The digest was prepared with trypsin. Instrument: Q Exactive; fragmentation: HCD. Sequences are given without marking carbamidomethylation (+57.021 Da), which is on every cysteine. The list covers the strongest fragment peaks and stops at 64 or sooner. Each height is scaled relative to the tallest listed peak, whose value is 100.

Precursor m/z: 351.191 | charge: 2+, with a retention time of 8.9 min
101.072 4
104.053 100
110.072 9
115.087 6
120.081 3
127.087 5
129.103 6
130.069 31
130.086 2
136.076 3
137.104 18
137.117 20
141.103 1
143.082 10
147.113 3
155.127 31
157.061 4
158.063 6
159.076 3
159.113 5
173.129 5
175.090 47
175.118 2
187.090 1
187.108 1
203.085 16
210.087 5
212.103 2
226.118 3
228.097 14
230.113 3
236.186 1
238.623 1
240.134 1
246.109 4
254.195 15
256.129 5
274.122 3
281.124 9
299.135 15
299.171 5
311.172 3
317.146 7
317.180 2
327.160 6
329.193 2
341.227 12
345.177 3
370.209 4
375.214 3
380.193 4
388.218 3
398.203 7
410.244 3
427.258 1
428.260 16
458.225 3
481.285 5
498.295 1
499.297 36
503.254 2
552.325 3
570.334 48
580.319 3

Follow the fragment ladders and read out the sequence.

Converting the precursor at m/z 351.191 (2+) to neutral mass gives 700.367 Da.

y series from the C-terminal end, starting value H2O + H+ (19.018):
y1 175.118: +156.100 = R
y3 329.193: +154.075 = maybe G + P; order not shown
y4 428.260: +99.067 = V
y5 499.297: +71.037 = A
y6 570.334: +71.037 = A
From the last y ion up to MH+: 131.04 = M

Reading the b ions from the N-terminus, with a proton (1.007) as the start:
b2 203.085: +202.078 = maybe A + M, or D + S, or T + T; order not shown
b3 274.122: +71.037 = A

These singly charged ions give only part of the sequence: MAAV{154.075}R.

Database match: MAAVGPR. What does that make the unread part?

154.075 = GP (calculated 154.074)
Calculated mass 700.369 Da; observed 700.367 Da.

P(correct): 95%
What each peak is:
175.118 → y1
329.193 → y3
428.260 → y4
499.297 → y5
570.334 → y6
203.085 → b2
274.122 → b3
175.090 → a2
115.087 → int. AA-28
143.082 → int. AA
299.171 → int. AAVG
104.053 → immonium M